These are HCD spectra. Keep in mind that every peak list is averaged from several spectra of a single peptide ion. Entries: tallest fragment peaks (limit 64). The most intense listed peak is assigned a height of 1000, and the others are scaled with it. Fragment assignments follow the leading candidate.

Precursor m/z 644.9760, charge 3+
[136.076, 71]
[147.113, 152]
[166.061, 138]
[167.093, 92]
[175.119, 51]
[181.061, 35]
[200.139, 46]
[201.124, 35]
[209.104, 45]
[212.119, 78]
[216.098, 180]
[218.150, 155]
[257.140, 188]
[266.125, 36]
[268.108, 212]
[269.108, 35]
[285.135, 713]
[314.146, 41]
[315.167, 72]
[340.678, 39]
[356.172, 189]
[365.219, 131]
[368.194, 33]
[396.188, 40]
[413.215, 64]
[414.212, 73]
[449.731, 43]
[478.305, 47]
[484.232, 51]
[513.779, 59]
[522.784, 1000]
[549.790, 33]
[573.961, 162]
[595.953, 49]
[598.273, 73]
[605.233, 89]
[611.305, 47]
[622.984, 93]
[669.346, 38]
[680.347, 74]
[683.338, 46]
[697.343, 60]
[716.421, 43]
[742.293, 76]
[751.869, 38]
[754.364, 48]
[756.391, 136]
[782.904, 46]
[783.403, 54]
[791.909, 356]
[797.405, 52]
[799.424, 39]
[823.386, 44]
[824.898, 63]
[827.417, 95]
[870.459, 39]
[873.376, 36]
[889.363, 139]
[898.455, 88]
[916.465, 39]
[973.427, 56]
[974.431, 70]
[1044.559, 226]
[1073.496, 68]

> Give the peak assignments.
y1+ +K	147.113
y2+ +A	218.150
y3+ +F	365.219
y4+ +L	478.305
y9+	1044.559
y9++	522.784
y16++	824.898
y17+++ +H	595.953
b2+ +FH	285.135
b3+ +A	356.172
b5+ +GA	484.232
b6+ +N	598.273
b9+ +V[Dioxidation]GC	889.363
y2-H2O+	200.139
y2-NH3+	201.124
y9-H2O++	513.779
y14-H2O++	751.869
a2+	257.140
int(HA)	209.104
int(HAG)	266.125
int(AGAN)	314.146

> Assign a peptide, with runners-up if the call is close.
FHAGANV[Dioxidation]GCGRDHTLFAK
Match confidence: confident